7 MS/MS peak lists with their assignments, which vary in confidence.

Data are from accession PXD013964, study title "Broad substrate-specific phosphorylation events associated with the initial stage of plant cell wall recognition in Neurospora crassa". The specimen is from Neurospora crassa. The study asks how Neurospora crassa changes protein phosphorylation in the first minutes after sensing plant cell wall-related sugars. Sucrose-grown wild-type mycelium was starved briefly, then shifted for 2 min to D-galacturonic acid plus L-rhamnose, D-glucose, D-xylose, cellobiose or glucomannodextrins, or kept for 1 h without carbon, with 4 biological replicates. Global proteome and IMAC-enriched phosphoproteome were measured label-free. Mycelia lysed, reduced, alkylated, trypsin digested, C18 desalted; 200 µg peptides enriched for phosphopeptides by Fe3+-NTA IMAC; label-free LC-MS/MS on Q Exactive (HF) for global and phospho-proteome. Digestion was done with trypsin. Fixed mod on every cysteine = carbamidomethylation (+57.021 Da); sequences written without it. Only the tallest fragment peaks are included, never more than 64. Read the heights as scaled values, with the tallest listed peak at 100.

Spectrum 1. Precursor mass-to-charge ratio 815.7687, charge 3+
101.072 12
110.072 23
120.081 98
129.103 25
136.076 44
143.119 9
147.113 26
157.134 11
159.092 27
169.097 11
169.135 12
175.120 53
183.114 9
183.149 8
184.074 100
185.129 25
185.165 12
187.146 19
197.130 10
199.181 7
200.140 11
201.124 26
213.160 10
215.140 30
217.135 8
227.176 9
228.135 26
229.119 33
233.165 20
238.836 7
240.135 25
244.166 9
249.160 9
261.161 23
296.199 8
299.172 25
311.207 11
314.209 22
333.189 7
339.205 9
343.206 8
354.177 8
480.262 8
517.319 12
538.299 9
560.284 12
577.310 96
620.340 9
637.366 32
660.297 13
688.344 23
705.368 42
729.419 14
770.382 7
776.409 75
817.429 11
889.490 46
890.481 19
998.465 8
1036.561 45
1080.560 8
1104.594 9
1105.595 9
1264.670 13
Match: IANPAAVMSNVLDIFLAQPFGTR, probability 0.99
Chemical formula: C111H177N29O31S | Calculated monoisotopic mass: 2444.2886 Da | Backbone bonds with an ion: 13 of 22
Peak labels:
101.072 12 Imm-Q
110.072 23 ?
120.081 98 Imm-F
129.103 25 ?
136.076 44 ?
143.119 9 ?
147.113 26 ?
157.134 11 a_2
159.092 27 ?
169.097 11 internal PA
169.135 12 ?
175.120 53 y_1
183.114 9 ?
183.149 8 ?
184.074 100 ?
185.129 25 b_2
185.165 12 internal VL-CO
187.146 19 ?
197.130 10 ?
199.181 7 ?
200.140 11 ?
201.124 26 internal LD-CO
213.160 10 internal VL
215.140 30 ?
217.135 8 ?
227.176 9 ?
228.135 26 ?
229.119 33 internal LD
233.165 20 internal IF-CO
238.836 7 ?
240.135 25 internal PAA
244.166 9 ?
249.160 9 ?
261.161 23 internal IF
296.199 8 ?
299.172 25 b_3
311.207 11 ?
314.209 22 ?
333.189 7 y_3
339.205 9 internal PAAV
343.206 8 ?
354.177 8 internal ANPA
480.262 8 y_4
517.319 12 ?
538.299 9 b_6
560.284 12 y_5-NH3
577.310 96 y_5
620.340 9 b_7-NH3
637.366 32 b_7
660.297 13 ?
688.344 23 y_6-NH3
705.368 42 y_6
729.419 14 ?
770.382 7 ?
776.409 75 y_7
817.429 11 ?
889.490 46 y_8
890.481 19 ?
998.465 8 ?
1036.561 45 y_9
1080.560 8 ?
1104.594 9 ?
1105.595 9 ?
1264.670 13 y_11

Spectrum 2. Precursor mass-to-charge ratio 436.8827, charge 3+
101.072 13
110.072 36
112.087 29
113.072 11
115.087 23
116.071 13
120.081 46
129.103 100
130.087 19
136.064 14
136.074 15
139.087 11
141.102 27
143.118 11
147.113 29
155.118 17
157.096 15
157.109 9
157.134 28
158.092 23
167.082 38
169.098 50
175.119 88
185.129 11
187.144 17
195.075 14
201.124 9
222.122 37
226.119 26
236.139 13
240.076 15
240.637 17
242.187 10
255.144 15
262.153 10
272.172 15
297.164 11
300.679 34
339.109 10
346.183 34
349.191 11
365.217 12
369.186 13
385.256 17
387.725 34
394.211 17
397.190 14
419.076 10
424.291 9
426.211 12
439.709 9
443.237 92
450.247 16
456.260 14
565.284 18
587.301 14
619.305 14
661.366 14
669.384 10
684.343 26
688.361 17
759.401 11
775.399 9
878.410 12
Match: KLSIADS[+79.9663]APGNR, probability 0.65; alternatively KLS[+79.9663]IADSAPGNR, probability 0.25
Peak labels, taking the likeliest candidate:
101.072 13 ?
110.072 36 ?
112.087 29 Imm-R-NH3
113.072 11 ?
115.087 23 ?
116.071 13 ?
120.081 46 ?
129.103 100 ?
130.087 19 ?
136.064 14 ?
136.074 15 ?
139.087 11 ?
141.102 27 ?
143.118 11 ?
147.113 29 ?
155.118 17 ?
157.096 15 ?
157.109 9 y_1-H2O
157.134 28 ?
158.092 23 y_1-NH3
167.082 38 ?
169.098 50 ?
175.119 88 y_1
185.129 11 ?
187.144 17 ?
195.075 14 ?
201.124 9 ?
222.122 37 y_4 2+
226.119 26 internal APG
236.139 13 ?
240.076 15 ?
240.637 17 ?
242.187 10 b_2
255.144 15 ?
262.153 10 ?
272.172 15 ?
297.164 11 ?
300.679 34 ?
339.109 10 ?
346.183 34 y_3
349.191 11 ?
365.217 12 ?
369.186 13 ?
385.256 17 ?
387.725 34 ?
394.211 17 ?
397.190 14 ?
419.076 10 ?
424.291 9 b_4-H2O
426.211 12 y_4-NH3
439.709 9 ?
443.237 92 y_4
450.247 16 ?
456.260 14 ?
565.284 18 ?
587.301 14 ?
619.305 14 ?
661.366 14 ?
669.384 10 ?
684.343 26 ?
688.361 17 ?
759.401 11 ?
775.399 9 ?
878.410 12 ?

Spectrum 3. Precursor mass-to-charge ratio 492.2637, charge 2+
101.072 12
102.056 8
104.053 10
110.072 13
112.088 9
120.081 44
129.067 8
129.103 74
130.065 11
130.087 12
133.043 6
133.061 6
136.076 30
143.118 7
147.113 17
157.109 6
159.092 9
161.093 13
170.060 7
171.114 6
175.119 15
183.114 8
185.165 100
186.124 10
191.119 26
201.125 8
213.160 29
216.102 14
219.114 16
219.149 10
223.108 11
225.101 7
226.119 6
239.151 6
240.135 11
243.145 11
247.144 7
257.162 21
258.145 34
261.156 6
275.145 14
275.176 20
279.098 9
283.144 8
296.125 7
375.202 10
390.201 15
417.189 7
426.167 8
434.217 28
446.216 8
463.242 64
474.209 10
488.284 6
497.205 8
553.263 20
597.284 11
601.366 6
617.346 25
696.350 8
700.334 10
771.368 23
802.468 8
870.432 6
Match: IVAFYDQK, probability 0.99
Chemical formula: C47H70N10O13 | Calculated monoisotopic mass: 982.5124 Da | Backbone bonds with an ion: 7 of 7
Peak labels:
101.072 12 Imm-Q
102.056 8 ?
104.053 10 ?
110.072 13 ?
112.088 9 ?
120.081 44 Imm-F
129.067 8 ?
129.103 74 y_1-H2O
130.065 11 ?
130.087 12 y_1-NH3
133.043 6 ?
133.061 6 ?
136.076 30 Imm-Y
143.118 7 ?
147.113 17 y_1
157.109 6 ?
159.092 9 ?
161.093 13 ?
170.060 7 ?
171.114 6 ?
175.119 15 ?
183.114 8 ?
185.165 100 a_2
186.124 10 ?
191.119 26 ?
201.125 8 ?
213.160 29 b_2
216.102 14 ?
219.114 16 ?
219.149 10 ?
223.108 11 ?
225.101 7 ?
226.119 6 ?
239.151 6 ?
240.135 11 ?
243.145 11 ?
247.144 7 ?
257.162 21 y_2-H2O
258.145 34 y_2-NH3
261.156 6 ?
275.145 14 ?
275.176 20 y_2
279.098 9 ?
283.144 8 ?
296.125 7 ?
375.202 10 ?
390.201 15 y_3
417.189 7 ?
426.167 8 internal FYD
434.217 28 ?
446.216 8 ?
463.242 64 ?
474.209 10 ?
488.284 6 ?
497.205 8 internal AFYD
553.263 20 y_4
597.284 11 ?
601.366 6 ?
617.346 25 ?
696.350 8 ?
700.334 10 y_5
771.368 23 y_6
802.468 8 ?
870.432 6 y_7

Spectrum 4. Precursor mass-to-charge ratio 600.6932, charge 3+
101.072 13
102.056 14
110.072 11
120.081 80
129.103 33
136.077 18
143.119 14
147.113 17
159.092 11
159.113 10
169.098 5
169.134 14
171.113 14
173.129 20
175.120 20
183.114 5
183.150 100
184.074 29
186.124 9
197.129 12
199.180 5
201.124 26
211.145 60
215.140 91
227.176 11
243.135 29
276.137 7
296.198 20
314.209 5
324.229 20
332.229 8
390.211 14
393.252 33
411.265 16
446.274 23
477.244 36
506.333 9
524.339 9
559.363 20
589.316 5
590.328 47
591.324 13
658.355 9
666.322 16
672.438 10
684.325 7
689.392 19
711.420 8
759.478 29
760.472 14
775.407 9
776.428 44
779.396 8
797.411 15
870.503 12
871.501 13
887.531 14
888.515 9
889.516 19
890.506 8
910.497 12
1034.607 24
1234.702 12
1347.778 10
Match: LEPILSIFQSLLNGKK, probability 0.99
Chemical formula: C84H142N20O23 | Calculated monoisotopic mass: 1799.0557 Da | Backbone bonds with an ion: 11 of 15
Peak labels:
101.072 13 Imm-Q
102.056 14 Imm-E
110.072 11 ?
120.081 80 Imm-F
129.103 33 y_1-H2O
136.077 18 ?
143.119 14 ?
147.113 17 y_1
159.092 11 ?
159.113 10 ?
169.098 5 ?
169.134 14 ?
171.113 14 ?
173.129 20 ?
175.120 20 ?
183.114 5 ?
183.150 100 ?
184.074 29 ?
186.124 9 ?
197.129 12 ?
199.180 5 ?
201.124 26 ?
211.145 60 ?
215.140 91 a_2
227.176 11 ?
243.135 29 b_2
276.137 7 ?
296.198 20 internal ILS-H2O
314.209 5 internal ILS
324.229 20 internal PIL
332.229 8 y_3
390.211 14 ?
393.252 33 ?
411.265 16 ?
446.274 23 y_4
477.244 36 ?
506.333 9 ?
524.339 9 ?
559.363 20 y_5
589.316 5 ?
590.328 47 ?
591.324 13 ?
658.355 9 ?
666.322 16 ?
672.438 10 y_6
684.325 7 ?
689.392 19 ?
711.420 8 ?
759.478 29 y_7
760.472 14 ?
775.407 9 ?
776.428 44 ?
779.396 8 ?
797.411 15 ?
870.503 12 y_8-NH3
871.501 13 y_8-NH3 isotope
887.531 14 y_8
888.515 9 ?
889.516 19 ?
890.506 8 ?
910.497 12 ?
1034.607 24 y_9
1234.702 12 y_11
1347.778 10 y_12

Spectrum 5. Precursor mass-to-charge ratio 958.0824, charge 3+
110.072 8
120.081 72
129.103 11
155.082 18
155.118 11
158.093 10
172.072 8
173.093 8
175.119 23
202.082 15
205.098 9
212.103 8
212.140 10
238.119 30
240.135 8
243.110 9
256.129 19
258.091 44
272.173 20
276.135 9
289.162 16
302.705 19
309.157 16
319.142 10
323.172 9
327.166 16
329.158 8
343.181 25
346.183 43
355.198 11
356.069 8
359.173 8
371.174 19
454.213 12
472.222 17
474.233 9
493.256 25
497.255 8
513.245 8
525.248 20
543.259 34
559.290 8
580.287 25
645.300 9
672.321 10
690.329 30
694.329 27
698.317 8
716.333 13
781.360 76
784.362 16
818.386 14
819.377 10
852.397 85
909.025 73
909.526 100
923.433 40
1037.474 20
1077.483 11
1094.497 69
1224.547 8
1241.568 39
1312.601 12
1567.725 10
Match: MGS[+79.9663]ITAFGATSNSPGTAFGNAASNSFGGGR, probability 0.45; alternatively MGSITAFGATSNS[+79.9663]PGTAFGNAASNSFGGGR, probability 0.35; alternatively MGSITAFGATS[+79.9663]NSPGTAFGNAASNSFGGGR, probability 0.10
Peak labels, taking the likeliest candidate:
110.072 8 ?
120.081 72 Imm-F
129.103 11 ?
155.082 18 internal PG
155.118 11 ?
158.093 10 y_1-NH3
172.072 8 internal GN
173.093 8 internal TA
175.119 23 y_1
202.082 15 internal SN
205.098 9 internal FG
212.103 8 ?
212.140 10 ?
238.119 30 internal PGT-H2O
240.135 8 ?
243.110 9 internal GNA
256.129 19 internal PGT
258.091 44 b_3-H3PO4
272.173 20 ?
276.135 9 internal AFG
289.162 16 y_3
302.705 19 ?
309.157 16 ?
319.142 10 internal FGN
323.172 9 ?
327.166 16 internal PGTA
329.158 8 y_4-NH3
343.181 25 ?
346.183 43 y_4
355.198 11 ?
356.069 8 b_3
359.173 8 ?
371.174 19 b_4-H3PO4
454.213 12 ?
472.222 17 b_5-H3PO4
474.233 9 internal PGTAF
493.256 25 y_5
497.255 8 ?
513.245 8 ?
525.248 20 ?
543.259 34 b_6-H3PO4
559.290 8 ?
580.287 25 y_6
645.300 9 ?
672.321 10 ?
690.329 30 b_7-H3PO4
694.329 27 y_7
698.317 8 y_15-H2O 2+
716.333 13 ?
781.360 76 y_8
784.362 16 y_17 2+
818.386 14 b_9-H3PO4
819.377 10 y_18-NH3 2+
852.397 85 y_9
909.025 73 ?
909.526 100 ?
923.433 40 y_10
1037.474 20 y_11
1077.483 11 ?
1094.497 69 y_12
1224.547 8 y_13-NH3
1241.568 39 y_13
1312.601 12 y_14
1567.725 10 y_17

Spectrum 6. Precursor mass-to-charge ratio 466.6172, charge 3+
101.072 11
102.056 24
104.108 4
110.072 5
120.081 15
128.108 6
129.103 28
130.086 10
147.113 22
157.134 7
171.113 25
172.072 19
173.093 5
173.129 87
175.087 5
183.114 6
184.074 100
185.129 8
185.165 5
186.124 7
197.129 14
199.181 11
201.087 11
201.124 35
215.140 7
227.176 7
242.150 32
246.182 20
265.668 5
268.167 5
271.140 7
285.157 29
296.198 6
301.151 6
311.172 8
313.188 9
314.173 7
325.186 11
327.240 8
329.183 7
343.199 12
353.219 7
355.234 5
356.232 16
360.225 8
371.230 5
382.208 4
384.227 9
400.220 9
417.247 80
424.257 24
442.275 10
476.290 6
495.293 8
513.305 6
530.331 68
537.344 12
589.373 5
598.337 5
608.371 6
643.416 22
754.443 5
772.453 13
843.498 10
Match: TVIGALAEIIGNVK, probability 0.99
Chemical formula: C63H112N16O19 | Calculated monoisotopic mass: 1396.8290 Da | Backbone bonds with an ion: 10 of 13
Peak labels:
101.072 11 ?
102.056 24 Imm-E
104.108 4 ?
110.072 5 ?
120.081 15 ?
128.108 6 ?
129.103 28 y_1-H2O
130.086 10 y_1-NH3
147.113 22 y_1
157.134 7 internal AL-CO
171.113 25 internal IG
172.072 19 internal GN
173.093 5 internal AE-CO
173.129 87 a_2
175.087 5 ?
183.114 6 b_2-H2O
184.074 100 ?
185.129 8 internal AL
185.165 5 ?
186.124 7 ?
197.129 14 ?
199.181 11 internal II-CO
201.087 11 internal AE
201.124 35 b_2
215.140 7 ?
227.176 7 internal II
242.150 32 internal IGA
246.182 20 y_2
265.668 5 y_5 2+
268.167 5 ?
271.140 7 internal GNV
285.157 29 internal IGN
296.198 6 b_3-H2O
301.151 6 ?
311.172 8 ?
313.188 9 internal GALA
314.173 7 internal LAE
325.186 11 ?
327.240 8 ?
329.183 7 ?
343.199 12 y_3-NH3
353.219 7 b_4-H2O
355.234 5 internal IGAL
356.232 16 ?
360.225 8 y_3
371.230 5 b_4
382.208 4 ?
384.227 9 internal IGNV
400.220 9 y_4-NH3
417.247 80 y_4
424.257 24 b_5-H2O
442.275 10 ?
476.290 6 ?
495.293 8 ?
513.305 6 y_5-NH3
530.331 68 y_5
537.344 12 b_6-H2O
589.373 5 ?
598.337 5 ?
608.371 6 ?
643.416 22 y_6
754.443 5 y_7-H2O
772.453 13 y_7
843.498 10 y_8

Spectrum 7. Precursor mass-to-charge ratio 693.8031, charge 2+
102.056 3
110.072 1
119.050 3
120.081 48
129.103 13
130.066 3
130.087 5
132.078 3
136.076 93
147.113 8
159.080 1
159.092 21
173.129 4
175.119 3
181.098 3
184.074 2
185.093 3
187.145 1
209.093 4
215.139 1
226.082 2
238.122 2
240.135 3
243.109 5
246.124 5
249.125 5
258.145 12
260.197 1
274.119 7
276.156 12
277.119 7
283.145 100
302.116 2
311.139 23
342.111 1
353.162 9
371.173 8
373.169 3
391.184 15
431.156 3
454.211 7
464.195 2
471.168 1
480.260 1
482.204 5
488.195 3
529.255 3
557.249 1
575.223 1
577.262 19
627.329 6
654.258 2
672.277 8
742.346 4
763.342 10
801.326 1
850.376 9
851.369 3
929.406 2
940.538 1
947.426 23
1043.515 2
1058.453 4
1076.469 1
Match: YFEPSWWDEK, probability 0.99
Chemical formula: C68H83N13O19 | Calculated monoisotopic mass: 1385.5928 Da | Backbone bonds with an ion: 8 of 9
Peak labels:
102.056 3 Imm-E
110.072 1 ?
119.050 3 ?
120.081 48 Imm-F
129.103 13 y_1-H2O
130.066 3 ?
130.087 5 y_1-NH3
132.078 3 ?
136.076 93 Imm-Y
147.113 8 y_1
159.080 1 ?
159.092 21 Imm-W
173.129 4 ?
175.119 3 ?
181.098 3 ?
184.074 2 ?
185.093 3 internal PS
187.145 1 ?
209.093 4 ?
215.139 1 ?
226.082 2 ?
238.122 2 ?
240.135 3 ?
243.109 5 ?
246.124 5 internal SW-CO
249.125 5 internal FE-CO
258.145 12 y_2-H2O
260.197 1 ?
274.119 7 internal SW
276.156 12 y_2
277.119 7 internal FE
283.145 100 a_2
302.116 2 internal WD
311.139 23 b_2
342.111 1 ?
353.162 9 internal PSW-H2O
371.173 8 internal PSW
373.169 3 y_3-H2O
391.184 15 y_3
431.156 3 internal WDE
454.211 7 ?
464.195 2 ?
471.168 1 ?
480.260 1 ?
482.204 5 ?
488.195 3 internal WWD
529.255 3 ?
557.249 1 internal PSWW
575.223 1 internal SWWD
577.262 19 y_4
627.329 6 ?
654.258 2 ?
672.277 8 internal PSWWD
742.346 4 ?
763.342 10 y_5
801.326 1 internal PSWWDE
850.376 9 y_6
851.369 3 ?
929.406 2 ?
940.538 1 ?
947.426 23 y_7
1043.515 2 ?
1058.453 4 y_8-H2O
1076.469 1 y_8